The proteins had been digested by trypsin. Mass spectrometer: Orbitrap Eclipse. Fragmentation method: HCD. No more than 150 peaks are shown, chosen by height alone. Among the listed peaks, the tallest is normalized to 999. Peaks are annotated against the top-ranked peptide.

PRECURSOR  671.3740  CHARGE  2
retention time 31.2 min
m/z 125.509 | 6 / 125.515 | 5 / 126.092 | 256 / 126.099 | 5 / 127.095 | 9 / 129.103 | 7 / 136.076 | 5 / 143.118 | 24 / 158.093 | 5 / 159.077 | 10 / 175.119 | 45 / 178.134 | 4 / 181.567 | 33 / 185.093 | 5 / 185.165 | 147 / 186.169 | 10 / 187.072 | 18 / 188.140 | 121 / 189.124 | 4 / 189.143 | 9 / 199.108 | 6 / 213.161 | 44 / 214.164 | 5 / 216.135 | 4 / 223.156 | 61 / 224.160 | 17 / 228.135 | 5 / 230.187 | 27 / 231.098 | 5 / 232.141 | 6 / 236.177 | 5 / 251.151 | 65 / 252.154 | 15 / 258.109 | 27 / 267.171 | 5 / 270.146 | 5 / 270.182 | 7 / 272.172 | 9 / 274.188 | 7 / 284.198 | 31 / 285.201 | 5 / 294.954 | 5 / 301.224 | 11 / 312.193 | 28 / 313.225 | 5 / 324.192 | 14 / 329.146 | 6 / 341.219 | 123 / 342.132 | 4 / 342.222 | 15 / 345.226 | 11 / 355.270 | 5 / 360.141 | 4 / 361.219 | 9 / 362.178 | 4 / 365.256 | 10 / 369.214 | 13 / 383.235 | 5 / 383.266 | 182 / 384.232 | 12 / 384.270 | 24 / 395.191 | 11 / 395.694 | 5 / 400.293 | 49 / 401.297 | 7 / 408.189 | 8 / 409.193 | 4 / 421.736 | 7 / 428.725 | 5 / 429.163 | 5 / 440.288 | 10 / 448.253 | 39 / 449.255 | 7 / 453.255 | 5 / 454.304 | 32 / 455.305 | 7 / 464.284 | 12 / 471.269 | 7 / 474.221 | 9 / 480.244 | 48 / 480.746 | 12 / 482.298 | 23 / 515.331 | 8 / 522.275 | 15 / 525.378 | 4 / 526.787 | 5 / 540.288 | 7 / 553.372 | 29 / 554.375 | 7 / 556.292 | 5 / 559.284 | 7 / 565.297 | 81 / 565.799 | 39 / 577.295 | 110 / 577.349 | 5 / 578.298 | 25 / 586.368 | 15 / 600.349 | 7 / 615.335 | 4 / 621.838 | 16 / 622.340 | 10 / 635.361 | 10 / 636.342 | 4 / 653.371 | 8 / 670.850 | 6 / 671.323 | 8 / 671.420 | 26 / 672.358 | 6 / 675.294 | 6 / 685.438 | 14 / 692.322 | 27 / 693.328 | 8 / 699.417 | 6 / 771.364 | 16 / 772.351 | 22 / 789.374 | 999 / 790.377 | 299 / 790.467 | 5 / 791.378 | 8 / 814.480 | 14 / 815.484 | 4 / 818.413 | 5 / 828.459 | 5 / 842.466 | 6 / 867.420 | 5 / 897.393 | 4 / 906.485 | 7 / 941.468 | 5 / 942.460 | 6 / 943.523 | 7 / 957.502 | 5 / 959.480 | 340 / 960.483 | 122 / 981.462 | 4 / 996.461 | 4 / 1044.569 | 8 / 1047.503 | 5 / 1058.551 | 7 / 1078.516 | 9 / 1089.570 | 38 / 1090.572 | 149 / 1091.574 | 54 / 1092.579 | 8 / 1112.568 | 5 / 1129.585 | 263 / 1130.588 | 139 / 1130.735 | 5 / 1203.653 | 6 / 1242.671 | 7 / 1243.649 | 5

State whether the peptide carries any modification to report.
Yes, as follows: acetylation on K3 and acetylation on K4.

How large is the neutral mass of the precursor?
Result 1340.733 Da; calc: (m/z − 1.00728) × 2.

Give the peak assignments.
175.119 -> y1 +R, 274.188 -> y2 +V, 361.219 -> y3 +S, 448.253 -> y4 +S, 577.295 -> y5 +E, 692.322 -> y6 +D, 789.374 -> y7 +P, 395.191 -> y7²⁺, 959.480 -> y8 +K(ac), 480.244 -> y8²⁺, 1129.585 -> y9 +K(ac), 565.297 -> y9²⁺, 1242.671 -> y10 +I, 621.838 -> y10²⁺, 213.161 -> b2 +VI, 383.266 -> b3 +K(ac), 553.372 -> b4 +K(ac), 158.093 -> y1-NH3, 559.284 -> y5-H2O, 675.294 -> y6-NH3, 771.364 -> y7-H2O, 772.351 -> y7-NH3, 941.468 -> y8-H2O, 942.460 -> y8-NH3, 1112.568 -> y9-NH3, 556.292 -> y9-H2O²⁺, 365.256 -> b3-H2O, 185.165 -> a2, 355.270 -> a3, 525.378 -> a4, 284.198 -> internal-IK(ac), 313.225 -> internal-K(ac)K(ac)-CO, 341.219 -> internal-K(ac)K(ac), 342.132 -> internal-PDE, 429.163 -> internal-PDES, 454.304 -> internal-IK(ac)K(ac), 126.092 -> immonium K(ac)-NH3, 143.118 -> immonium K(ac), 127.095 -> immonium K(ac)-NH3 13C, 186.169 -> a2 13C, 214.164 -> b2 13C, 285.201 -> internal-IK(ac) 13C, 342.222 -> internal-K(ac)K(ac) 13C, 384.270 -> b3 13C, 395.694 -> y7²⁺ 13C, 449.255 -> y4 13C, 455.305 -> internal-IK(ac)K(ac) 13C, 480.746 -> y8²⁺ 13C, 554.375 -> b4 13C, 565.799 -> y9²⁺ 13C, 578.298 -> y5 13C, 622.340 -> y10²⁺ 13C, 693.328 -> y6 13C, 790.377 -> y7 13C, 791.378 -> y7 13C2, 960.483 -> y8 13C, 1130.588 -> y9 13C

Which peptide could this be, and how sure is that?
1. VIK(ac)K(ac)PDESSVR [strong, 90%]

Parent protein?
5-oxoprolinase (OXP1, P28273), residues 174 to 184.

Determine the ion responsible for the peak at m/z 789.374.
For m/z 789.374, the assignment is y7: the last 7 residues (PDESSVR), charge 1+.